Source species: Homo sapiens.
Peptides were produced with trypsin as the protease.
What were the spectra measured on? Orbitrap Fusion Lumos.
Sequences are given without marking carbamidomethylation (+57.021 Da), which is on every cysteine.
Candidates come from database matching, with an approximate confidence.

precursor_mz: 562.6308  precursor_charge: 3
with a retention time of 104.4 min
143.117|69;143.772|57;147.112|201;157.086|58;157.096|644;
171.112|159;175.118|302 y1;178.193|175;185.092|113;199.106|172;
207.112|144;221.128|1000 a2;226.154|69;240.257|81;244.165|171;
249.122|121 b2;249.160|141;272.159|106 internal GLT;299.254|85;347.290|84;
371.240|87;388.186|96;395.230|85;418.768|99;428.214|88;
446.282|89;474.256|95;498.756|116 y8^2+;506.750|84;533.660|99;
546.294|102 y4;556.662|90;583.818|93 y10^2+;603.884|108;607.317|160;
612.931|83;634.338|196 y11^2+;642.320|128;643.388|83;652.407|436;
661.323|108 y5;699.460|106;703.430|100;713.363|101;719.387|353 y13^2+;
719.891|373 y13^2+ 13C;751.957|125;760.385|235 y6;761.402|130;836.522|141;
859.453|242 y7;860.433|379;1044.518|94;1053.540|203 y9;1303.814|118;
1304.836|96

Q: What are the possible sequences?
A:
  TFGLTLGHVVDEIQ[Deamidated]R [0.95]